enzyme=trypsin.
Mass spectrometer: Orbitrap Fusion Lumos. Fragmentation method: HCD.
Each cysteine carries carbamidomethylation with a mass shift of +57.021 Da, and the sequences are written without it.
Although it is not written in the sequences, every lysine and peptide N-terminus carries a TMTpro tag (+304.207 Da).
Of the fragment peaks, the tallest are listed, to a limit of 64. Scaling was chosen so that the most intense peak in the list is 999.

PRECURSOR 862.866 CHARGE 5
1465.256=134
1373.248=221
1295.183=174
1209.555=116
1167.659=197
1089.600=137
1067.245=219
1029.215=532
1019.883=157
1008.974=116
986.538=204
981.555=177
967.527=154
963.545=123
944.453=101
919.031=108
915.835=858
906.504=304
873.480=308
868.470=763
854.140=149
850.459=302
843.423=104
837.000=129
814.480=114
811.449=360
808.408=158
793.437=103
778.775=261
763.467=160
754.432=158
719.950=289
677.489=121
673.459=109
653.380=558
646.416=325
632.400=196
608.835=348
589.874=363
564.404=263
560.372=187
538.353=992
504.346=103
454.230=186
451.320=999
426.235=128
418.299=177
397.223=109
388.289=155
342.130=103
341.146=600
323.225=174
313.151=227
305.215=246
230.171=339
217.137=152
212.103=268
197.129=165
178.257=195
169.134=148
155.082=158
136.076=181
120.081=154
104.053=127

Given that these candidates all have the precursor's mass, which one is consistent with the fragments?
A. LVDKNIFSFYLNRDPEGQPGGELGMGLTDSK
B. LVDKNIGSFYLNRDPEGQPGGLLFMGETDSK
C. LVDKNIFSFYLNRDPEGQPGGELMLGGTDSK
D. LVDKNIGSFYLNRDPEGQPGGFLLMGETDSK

The answer is C. Match counts for b and y ions: 17 for A, 8 for B, 20 for C and 8 for D.

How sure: 99%
What each peak is:
  451.320 y1
  538.353 y2
  653.380 y3
  754.432 y4
  811.449 y5
  868.470 y6
  981.555 y7
  418.299 b1
  632.400 b3
  589.874 b5++
  646.416 b6++
  719.950 b7++
  763.467 b8++
  837.000 b9++
  1167.659 b14++
  778.775 b14+++
  854.140 b16+++
  1373.248 b18++
  915.835 b18+++
  1029.215 b22+++
  793.437 y5-H2O
  397.223 y5-H2O++
  850.459 y6-H2O
  963.545 y7-H2O
  155.082 int PG
  212.103 int PGG
  341.146 int PGGE
  342.130 int DPE
  454.230 int PGGEL
  104.053 immonium M
  120.081 immonium F
  136.076 immonium Y
  305.215 whole tag